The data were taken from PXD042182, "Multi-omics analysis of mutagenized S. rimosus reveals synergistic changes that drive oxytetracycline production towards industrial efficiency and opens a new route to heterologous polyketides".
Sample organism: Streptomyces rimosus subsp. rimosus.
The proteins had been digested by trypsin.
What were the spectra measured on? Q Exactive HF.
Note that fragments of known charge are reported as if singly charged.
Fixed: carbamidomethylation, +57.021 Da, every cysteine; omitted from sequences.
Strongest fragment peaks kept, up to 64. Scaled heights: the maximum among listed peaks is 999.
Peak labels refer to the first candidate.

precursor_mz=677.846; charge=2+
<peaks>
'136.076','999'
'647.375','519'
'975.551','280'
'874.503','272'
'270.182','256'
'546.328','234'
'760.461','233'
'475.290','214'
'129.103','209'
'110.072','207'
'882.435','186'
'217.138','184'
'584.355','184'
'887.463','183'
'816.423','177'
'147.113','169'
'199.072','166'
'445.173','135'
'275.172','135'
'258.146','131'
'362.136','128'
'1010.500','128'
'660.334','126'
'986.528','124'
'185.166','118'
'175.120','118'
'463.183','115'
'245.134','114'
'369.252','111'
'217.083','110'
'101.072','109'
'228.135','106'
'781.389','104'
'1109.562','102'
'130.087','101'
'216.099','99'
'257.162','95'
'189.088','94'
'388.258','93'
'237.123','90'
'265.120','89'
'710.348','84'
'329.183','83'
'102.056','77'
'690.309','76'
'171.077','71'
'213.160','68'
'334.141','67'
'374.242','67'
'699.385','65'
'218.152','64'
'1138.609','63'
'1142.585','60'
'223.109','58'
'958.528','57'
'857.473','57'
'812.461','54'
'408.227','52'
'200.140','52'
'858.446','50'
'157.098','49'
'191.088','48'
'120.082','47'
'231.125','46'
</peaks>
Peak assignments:
101.072,Q immonium
102.056,a(1)
129.103,y(1)-H2O
130.087,y(1)-NH3
136.076,Y immonium
147.113,y(1)
189.088,a(2)
199.072,b(2)-H2O
200.140,internal NL-CO
216.099,internal TN
217.083,b(2)
228.135,internal NL
237.123,internal YT-CO
257.162,y(2)-H2O
258.146,y(2)-NH3
265.120,internal YT
275.172,y(2)
329.183,internal TNL
362.136,b(3)-H2O
388.258,y(3)
463.183,b(4)-H2O
475.290,y(4)
546.328,y(5)
647.375,y(6)
690.309,b(6)-H2O
760.461,y(7)
857.473,y(8)-NH3
874.503,y(8)
958.528,y(9)-NH3
975.551,y(9)
1138.609,y(10)
Proposed sequence: ESYTNLTASLQK
Probability correct: 0.99
Alternatives: -
Modifications: none
Chemical formula: C58H95N15O22
Intensity explained: 60%
Bonds covered: 10 of 11
Organism: Streptomyces rimosus
Order not fixed by the main ion series: E1-S2